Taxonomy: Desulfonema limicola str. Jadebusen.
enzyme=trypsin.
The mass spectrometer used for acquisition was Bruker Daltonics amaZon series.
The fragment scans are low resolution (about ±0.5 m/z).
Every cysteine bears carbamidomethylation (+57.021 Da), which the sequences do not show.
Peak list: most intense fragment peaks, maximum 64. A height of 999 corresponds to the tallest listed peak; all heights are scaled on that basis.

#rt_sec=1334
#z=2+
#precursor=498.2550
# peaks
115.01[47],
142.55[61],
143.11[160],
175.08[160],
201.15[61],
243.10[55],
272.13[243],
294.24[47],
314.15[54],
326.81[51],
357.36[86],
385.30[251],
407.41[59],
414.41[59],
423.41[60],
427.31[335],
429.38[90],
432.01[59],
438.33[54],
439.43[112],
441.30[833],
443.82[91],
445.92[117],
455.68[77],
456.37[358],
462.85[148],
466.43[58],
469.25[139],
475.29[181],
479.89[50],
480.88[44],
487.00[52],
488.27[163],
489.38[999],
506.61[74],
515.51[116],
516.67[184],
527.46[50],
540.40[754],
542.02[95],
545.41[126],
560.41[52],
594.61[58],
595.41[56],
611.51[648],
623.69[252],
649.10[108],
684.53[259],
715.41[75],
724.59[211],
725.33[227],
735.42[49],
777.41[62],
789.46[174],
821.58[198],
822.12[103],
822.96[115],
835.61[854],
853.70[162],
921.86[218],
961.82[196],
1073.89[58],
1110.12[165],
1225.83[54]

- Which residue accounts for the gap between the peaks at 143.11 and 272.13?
  Measured gap 129.02 versus residue mass 129.04: a match to glutamate (E).

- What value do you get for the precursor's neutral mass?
  Using (m/z − 1.00728) × 2, the mass is 994.495 Da.

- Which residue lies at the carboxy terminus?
  The residue is arginine (R).

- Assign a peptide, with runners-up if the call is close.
  AAELAVEHR
Estimated confidence: near certain, 99%
Runners-up: none in contention

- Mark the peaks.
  {"115.01": "a2", "143.11": "b2", "175.08": "y1", "272.13": "b3", "294.24": "y2-H2O", "357.36": "a4", "385.30": "b4", "423.41": "y3-H2O", "427.31": "y7^2", "438.33": "b5-H2O", "441.30": "y3", "456.37": "b5", "462.85": "y8^2", "489.38": "prec-H2O^2", "527.46": "a6", "540.40": "y4", "611.51": "y5", "684.53": "b7", "724.59": "y6", "821.58": "b8", "853.70": "y7"}

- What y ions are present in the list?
  y1, y3, y4, y5, y6, y7 and y8.

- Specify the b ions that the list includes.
  b2, b3, b4, b5, b7 and b8.